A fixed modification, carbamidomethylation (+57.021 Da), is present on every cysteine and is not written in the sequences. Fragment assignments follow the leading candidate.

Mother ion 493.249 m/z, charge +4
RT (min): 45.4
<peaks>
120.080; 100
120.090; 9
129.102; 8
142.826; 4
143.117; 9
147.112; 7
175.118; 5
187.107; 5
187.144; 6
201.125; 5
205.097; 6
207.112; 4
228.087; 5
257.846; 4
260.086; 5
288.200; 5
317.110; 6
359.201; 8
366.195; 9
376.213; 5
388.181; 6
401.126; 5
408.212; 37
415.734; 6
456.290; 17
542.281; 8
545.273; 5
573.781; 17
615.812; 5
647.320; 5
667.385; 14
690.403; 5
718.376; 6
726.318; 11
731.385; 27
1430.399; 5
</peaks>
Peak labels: 120.080 [immonium F], 175.118 [y(1)], 187.107 [int SV], 187.144 [a(2)], 205.097 [int FG], 260.086 [int GSD], 317.110 [int GGSD], 359.201 [y(3)], 366.195 [y(6)²⁺], 415.734 [y(7)²⁺], 545.273 [y(10)²⁺], 573.781 [y(11)²⁺], 647.320 [y(12)²⁺], 667.385 [y(6)-CH4SO], 731.385 [y(6)]
First choice: LTFESVFGGSDVPM[Oxidation]KPSR
Match confidence: 0.90
Modifications: oxidation on M14
Monoisotopic mass: 1968.9615 Da
Matched intensity: 57%
Bonds covered: 7 of 17
Protein: DRBM domain-containing protein (rde-4, G5EBF5)
Observed mass: 1968.967 Da
Order taken from the database: L1-V6, G9-D11, P13-K15, P16-S17

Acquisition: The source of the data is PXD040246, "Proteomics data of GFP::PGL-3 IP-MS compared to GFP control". Species: Caenorhabditis elegans. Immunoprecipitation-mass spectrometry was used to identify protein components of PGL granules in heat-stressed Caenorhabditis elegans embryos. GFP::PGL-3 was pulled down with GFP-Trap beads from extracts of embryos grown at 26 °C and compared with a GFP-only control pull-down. The sample: material: embryos; treatment: heat stress (26 °C); extract: GFP-Trap immunoprecipitation. Digestion: trypsin. Mass spectrometer: Orbitrap Exploris 480. Fragmentation method: HCD.